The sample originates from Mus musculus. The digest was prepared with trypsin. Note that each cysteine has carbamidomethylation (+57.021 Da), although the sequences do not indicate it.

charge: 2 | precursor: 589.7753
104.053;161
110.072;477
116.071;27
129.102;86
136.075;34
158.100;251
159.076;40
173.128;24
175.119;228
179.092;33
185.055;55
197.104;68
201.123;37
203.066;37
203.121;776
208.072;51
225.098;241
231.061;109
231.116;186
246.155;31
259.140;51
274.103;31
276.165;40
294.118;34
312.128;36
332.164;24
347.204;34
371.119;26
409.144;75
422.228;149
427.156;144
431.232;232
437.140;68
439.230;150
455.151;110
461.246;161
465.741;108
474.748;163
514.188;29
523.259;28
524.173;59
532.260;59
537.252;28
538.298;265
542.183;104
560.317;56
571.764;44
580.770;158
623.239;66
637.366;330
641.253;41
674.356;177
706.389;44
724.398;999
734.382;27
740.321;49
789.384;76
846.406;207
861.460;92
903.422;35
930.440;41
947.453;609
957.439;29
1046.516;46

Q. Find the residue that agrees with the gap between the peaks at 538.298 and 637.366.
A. Peak-to-peak difference 99.068; matches valine (V), residue mass 99.068.

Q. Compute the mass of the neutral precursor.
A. It is 1177.536 Da, since (m/z − 1.00728) × 2 gives that value.

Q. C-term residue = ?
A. It is arginine (R).

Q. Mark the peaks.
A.
mz,ion
175.119,y1+ +R
276.165,y2+ +T
439.230,y3+ +Y
538.298,y4+ +V
637.366,y5+ +V
724.398,y6+ +S
861.460,y7+ +H
431.232,y7++
474.748,y8++ +S
532.260,y9++ +D
231.061,b2+ +DD
455.151,b4+ +SH
542.183,b5+ +S
641.253,b6+ +V
740.321,b7+ +V
259.140,y2-NH3+
706.389,y6-H2O+
422.228,y7-H2O++
465.741,y8-H2O++
523.259,y9-H2O++
437.140,b4-H2O+
524.173,b5-H2O+
623.239,b6-H2O+
312.128,b6-H2O++
203.066,a2+
427.156,a4+
514.188,a5+
580.770,parent-H2O++
197.104,internal SH-CO
225.098,internal SH
110.072,immonium H
136.075,immonium Y

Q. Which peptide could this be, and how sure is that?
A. DDSHSVVYTR
Match confidence: confident
Alternative assignments: none
Further peaks fit a co-eluting peptide: MVTGDNVNTAR, charge 2, m/z 589.29; its peaks: b2+ 231.116, y2+ 246.155, b3+ 332.164, y3+ 347.204, y4+ 461.246, y5+ 560.317, y6+ 674.356, y7+ 789.384, y8+ 846.406, y9+ 947.453, y10+ 1046.516